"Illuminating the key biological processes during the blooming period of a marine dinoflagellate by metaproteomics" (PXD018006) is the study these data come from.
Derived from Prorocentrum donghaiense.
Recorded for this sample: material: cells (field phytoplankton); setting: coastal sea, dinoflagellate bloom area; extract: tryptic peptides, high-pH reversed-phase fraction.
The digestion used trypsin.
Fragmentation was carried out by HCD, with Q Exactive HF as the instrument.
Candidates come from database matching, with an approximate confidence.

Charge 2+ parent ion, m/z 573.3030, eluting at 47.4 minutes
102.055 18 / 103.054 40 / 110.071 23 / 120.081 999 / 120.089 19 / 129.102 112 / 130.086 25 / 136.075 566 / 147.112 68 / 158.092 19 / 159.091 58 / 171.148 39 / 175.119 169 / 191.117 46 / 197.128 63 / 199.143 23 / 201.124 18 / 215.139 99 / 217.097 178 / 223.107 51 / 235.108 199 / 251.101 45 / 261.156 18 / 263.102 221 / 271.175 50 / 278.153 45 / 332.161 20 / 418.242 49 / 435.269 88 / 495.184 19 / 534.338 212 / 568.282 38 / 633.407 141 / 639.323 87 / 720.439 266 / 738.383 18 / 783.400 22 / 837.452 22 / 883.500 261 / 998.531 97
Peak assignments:
  120.081 imm F
  136.075 imm Y
  158.092 y1-NH3
  171.148 internal VV-CO
  175.119 y1
  199.143 internal VV
  223.107 internal YS-CO
  235.108 a2
  251.101 internal YS
  263.102 b2
  271.175 y2-NH3
  418.242 y3-NH3
  435.269 y3
  495.184 b4-H2O
  534.338 y4
  633.407 y5
  720.439 y6
  883.500 y7
  998.531 y8
ID: FDYSVVFLR, near certain
Calculated mass: 1144.5917 Da; Mass error: -0.2 ppm; Measured neutral mass: 1144.591 Da; Stretches of unproven order: F7-L8